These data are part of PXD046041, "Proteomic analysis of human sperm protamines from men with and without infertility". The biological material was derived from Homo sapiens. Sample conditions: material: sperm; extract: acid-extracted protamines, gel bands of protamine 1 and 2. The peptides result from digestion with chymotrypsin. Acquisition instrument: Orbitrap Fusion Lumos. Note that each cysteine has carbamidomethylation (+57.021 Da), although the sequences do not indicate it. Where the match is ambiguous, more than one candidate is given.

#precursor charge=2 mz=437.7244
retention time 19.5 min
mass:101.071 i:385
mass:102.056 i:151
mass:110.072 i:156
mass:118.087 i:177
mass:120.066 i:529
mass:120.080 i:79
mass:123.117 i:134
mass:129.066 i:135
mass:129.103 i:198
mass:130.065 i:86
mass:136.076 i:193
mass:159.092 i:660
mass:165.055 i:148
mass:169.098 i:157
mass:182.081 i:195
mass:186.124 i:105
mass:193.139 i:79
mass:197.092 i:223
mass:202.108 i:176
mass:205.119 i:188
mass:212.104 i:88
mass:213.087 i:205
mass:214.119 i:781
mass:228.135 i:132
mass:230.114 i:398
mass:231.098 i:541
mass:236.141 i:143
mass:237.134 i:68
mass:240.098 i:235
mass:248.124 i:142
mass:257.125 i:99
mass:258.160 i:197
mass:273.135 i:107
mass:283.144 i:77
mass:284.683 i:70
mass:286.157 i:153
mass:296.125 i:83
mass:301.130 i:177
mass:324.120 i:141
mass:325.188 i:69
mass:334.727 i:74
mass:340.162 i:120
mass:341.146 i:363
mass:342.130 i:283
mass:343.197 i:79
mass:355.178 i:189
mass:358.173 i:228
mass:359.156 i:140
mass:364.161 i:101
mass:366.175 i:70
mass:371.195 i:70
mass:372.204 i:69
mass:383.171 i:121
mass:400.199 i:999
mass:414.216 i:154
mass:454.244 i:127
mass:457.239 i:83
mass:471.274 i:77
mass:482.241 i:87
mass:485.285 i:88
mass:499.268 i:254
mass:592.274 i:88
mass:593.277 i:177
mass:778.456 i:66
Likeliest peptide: VNWVQQT
Estimated confidence: 99%
Mass error: -0.3 ppm; Explained intensity: 57%; Backbone bonds with an ion: 5 of 6; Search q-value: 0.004; From protein: Chymotrypsinogen A (P00766); Position in protein: 235-241; Measured neutral mass: 873.434 Da; Termini: one end was not made by the enzyme; Residues whose order the peaks leave open: V1-N2
Annotation: b3 at 400.20, b2 at 214.12, imm. W at 159.09, y2-NH3 at 231.10, y1 at 120.07, y2-H2O at 230.11, imm. Q at 101.07, b4 at 499.27, y3-H2O at 358.17, b2-NH3 at 197.09, WV-CO internal at 258.16, NW internal at 301.13, WVQ internal at 414.22, WV internal at 286.16, y1-H2O at 102.06, y2 at 248.12, y3-NH3 at 359.16, VQ internal at 228.14, b3-NH3 at 383.17, NW-CO internal at 273.14, a2 at 186.12, QQ internal at 257.13, b4-NH3 at 482.24, y4-H2O at 457.24, a4 at 471.27, a3 at 372.20